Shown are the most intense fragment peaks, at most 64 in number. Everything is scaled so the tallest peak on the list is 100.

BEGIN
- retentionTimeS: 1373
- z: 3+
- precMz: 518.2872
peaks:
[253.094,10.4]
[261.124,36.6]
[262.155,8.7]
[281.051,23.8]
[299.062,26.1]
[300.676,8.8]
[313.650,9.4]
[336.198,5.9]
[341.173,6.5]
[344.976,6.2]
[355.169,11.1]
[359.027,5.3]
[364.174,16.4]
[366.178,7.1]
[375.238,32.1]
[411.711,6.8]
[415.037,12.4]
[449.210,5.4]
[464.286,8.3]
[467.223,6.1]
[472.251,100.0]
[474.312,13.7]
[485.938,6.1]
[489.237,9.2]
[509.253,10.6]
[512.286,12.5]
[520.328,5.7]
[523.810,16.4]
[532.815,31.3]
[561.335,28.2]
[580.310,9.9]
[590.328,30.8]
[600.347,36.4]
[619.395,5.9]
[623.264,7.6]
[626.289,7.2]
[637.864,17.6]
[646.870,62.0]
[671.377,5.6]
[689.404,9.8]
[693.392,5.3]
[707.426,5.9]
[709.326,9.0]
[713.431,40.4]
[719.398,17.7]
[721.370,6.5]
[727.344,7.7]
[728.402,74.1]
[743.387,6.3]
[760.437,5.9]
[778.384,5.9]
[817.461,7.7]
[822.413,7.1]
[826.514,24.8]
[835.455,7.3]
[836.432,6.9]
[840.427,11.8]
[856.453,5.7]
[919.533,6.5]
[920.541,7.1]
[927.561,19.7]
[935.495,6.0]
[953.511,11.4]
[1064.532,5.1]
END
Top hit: PYIDHTLLKPEAR
Match probability: 99%
Modifications: none
Monoisotopic mass: 1551.8409 Da
Precursor mass error: -0.7 ppm
Intensity explained: 69%
Cleavages seen: 9 of 12
From protein: Deoxyribose-phosphate aldolase (deoC, Q1D0G6)
Neutral mass: 1551.840 Da
Termini: one end was not made by the enzyme
Peak annotations: y(4) (472.251), y(5) (600.347), y(5)++ (300.676), y(6) (713.431), y(7) (826.514), y(8) (927.561), y(8)++ (464.286), y(9)++ (532.815), y(10)++ (590.328), y(11)++ (646.870), y(12)++ (728.402), y(12)+++ (485.938), b(2) (261.124), b(4) (489.237), b(5) (626.289), b(5)++ (313.650), b(6) (727.344), b(6)++ (364.174), b(7) (840.427), b(8) (953.511), y(9)-H2O++ (523.810), y(11)-H2O++ (637.864), y(12)-H2O++ (719.398), b(6)-H2O (709.326), b(6)-H2O++ (355.169), b(7)-H2O (822.413), b(7)-H2O++ (411.711), b(8)-H2O (935.495), precursor-H2O+++ (512.286), int DH (253.094), int IDH (366.178), int IDHT (467.223)

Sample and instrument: The sample material stems from Myxococcus xanthus DK 1622. Sample conditions: strain: DK1622 background; material: cells. Digestion protease: trypsin. The peptide ions were fragmented by HCD; the mass spectrometer was Orbitrap Exploris 480.